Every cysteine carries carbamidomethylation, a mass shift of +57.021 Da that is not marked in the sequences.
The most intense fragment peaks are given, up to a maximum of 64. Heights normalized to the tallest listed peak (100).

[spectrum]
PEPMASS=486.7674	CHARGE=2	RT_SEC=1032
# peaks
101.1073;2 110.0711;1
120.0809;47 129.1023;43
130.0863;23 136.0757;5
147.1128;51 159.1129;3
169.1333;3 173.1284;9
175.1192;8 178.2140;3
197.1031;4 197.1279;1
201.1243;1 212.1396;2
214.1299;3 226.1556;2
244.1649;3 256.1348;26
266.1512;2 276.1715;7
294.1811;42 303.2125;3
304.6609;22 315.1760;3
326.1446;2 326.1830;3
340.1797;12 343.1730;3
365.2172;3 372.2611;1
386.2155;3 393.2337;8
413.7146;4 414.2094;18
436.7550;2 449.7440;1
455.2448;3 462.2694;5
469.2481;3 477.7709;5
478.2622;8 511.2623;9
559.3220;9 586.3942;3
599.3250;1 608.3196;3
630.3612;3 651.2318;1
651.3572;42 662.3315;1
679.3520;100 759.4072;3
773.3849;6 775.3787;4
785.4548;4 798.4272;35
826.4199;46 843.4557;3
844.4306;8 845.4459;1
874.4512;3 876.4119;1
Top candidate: GREAPPAFK
Confidence in the match: 99%
Other candidates: none
PTMs: none; Calculated monoisotopic mass: 971.5189 Da; Matched intensity: 84%; Cleavages seen: 7 of 8; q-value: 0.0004; Residues the ladder does not order: G1-R2
Annotated peaks: imm(K) at 101.1073 | imm(F) at 120.0809 | y1-H2O at 129.1023 | y1-NH3 at 130.0863 | y1 at 147.1128 | b2-NH3 at 197.1031 | b2 at 214.1299 | b5++ at 256.1348 | int(APP) at 266.1512 | y2-H2O at 276.1715 | y2 at 294.1811 | b6++ at 304.6609 | a3 at 315.1760 | b3-NH3 at 326.1446 | b7++ at 340.1797 | b3 at 343.1730 | y3 at 365.2172 | a4 at 386.2155 | b8++ at 413.7146 | b4 at 414.2094 | y8-NH3++ at 449.7440 | y4 at 462.2694 | b5 at 511.2623 | y5 at 559.3220 | b6 at 608.3196 | y6 at 630.3612 | a7 at 651.3572 | b7-NH3 at 662.3315 | b7 at 679.3520 | y7 at 759.4072 | a8 at 798.4272 | b8 at 826.4199

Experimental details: Spectra were acquired by HCD fragmentation; the instrument was Orbitrap Fusion ETD. Sample: chemically synthesised peptides.